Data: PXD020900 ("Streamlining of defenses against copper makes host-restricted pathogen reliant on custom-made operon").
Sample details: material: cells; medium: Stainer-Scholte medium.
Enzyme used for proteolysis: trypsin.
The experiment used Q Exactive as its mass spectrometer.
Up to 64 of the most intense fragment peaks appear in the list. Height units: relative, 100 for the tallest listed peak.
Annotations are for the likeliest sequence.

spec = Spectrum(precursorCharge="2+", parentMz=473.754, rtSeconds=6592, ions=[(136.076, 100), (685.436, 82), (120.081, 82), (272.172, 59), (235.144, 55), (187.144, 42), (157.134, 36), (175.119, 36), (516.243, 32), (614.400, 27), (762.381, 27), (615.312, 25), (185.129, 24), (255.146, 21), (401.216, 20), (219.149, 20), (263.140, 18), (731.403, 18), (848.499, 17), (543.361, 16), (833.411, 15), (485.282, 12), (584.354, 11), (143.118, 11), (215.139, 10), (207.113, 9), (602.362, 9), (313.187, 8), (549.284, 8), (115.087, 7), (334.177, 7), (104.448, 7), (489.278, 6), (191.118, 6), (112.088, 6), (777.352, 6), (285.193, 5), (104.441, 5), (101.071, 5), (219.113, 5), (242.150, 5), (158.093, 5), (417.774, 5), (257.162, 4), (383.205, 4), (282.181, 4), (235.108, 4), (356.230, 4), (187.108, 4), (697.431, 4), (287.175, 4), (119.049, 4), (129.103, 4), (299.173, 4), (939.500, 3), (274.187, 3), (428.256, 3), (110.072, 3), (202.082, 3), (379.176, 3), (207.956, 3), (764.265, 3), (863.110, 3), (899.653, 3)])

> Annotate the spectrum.
112.088 (immonium R-NH3); 120.081 (immonium F); 157.134 (a2); 158.093 (y1-NH3); 175.119 (y1); 185.129 (b2); 255.146 (y2-NH3); 272.172 (y2); 383.205 (y3-H2O); 401.216 (y3); 516.243 (y4); 615.312 (y5); 762.381 (y6); 833.411 (y7)

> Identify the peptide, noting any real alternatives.
LAFVDEPR - 99%
Probable second peptide in the scan: VYAAGLVVR (2+), giving 263.140 (b2); 274.187 (y2); 334.177 (b3); 543.361 (y5); 614.400 (y6); 685.436 (y7); 848.499 (y8)